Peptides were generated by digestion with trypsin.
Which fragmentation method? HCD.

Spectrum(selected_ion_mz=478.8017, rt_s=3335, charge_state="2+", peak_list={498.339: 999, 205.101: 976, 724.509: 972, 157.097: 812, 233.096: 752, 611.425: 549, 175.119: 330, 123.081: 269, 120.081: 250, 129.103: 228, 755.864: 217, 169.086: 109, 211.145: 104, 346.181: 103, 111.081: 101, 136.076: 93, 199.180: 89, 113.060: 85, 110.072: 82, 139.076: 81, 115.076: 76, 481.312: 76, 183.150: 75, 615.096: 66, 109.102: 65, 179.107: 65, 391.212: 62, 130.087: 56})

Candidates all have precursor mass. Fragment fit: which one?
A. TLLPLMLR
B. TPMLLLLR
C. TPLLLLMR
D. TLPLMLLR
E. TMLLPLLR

E. The number of matched b and y ions is 1 for A, 1 for B, 1 for C, 1 for D and 6 for E.

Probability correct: 99%
Annotation:
y1	175.119
int(LP-CO)	183.150
a2	205.101
int(LP)	211.145
b2	233.096
b3	346.181
y4-NH3	481.312
y4	498.339
y5	611.425
y6	724.509